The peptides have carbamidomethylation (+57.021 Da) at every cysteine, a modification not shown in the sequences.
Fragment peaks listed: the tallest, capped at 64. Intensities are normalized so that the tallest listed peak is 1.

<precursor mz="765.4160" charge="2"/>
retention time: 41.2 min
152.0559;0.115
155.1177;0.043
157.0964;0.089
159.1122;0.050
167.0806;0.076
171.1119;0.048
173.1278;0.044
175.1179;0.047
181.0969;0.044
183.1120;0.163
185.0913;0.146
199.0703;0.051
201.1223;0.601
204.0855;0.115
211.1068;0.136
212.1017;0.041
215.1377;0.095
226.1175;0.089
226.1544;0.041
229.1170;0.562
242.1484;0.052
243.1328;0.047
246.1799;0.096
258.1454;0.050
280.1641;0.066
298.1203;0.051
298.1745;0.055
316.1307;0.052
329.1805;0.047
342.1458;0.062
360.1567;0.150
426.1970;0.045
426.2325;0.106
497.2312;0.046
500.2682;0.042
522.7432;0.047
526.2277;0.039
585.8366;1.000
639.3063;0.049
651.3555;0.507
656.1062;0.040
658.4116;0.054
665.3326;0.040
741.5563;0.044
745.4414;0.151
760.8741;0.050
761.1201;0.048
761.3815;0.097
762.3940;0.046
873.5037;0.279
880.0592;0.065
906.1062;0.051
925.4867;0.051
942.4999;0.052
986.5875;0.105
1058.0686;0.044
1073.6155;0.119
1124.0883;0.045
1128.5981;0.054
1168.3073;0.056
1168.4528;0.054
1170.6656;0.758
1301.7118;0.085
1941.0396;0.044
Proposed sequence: EVMPSIQSLDALVK
Est. probability: 99%
Mods: none | Error: +0.2 ppm | Intensity explained: 71% | Precursor neutral mass: 1528.817 Da
Ion assignments: [(246.1799, "y2"), (658.4116, "y6"), (745.4414, "y7"), (873.5037, "y8"), (986.5875, "y9"), (1073.6155, "y10"), (1170.6656, "y11"), (585.8366, "y11++"), (1301.7118, "y12"), (651.3555, "y12++"), (229.1170, "b2"), (360.1567, "b3"), (211.1068, "b2-H2O"), (342.1458, "b3-H2O"), (526.2277, "b5-H2O"), (201.1223, "a2"), (157.0964, "int PS-CO"), (167.0806, "int PS-H2O"), (185.0913, "int PS"), (242.1484, "int IQ"), (280.1641, "int PSI-H2O"), (298.1203, "int MPS-H2O"), (298.1745, "int PSI"), (316.1307, "int MPS"), (329.1805, "int SIQ"), (426.2325, "int PSIQ")]

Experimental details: The protease used was trypsin. Tandem mass spectra were obtained by HCD.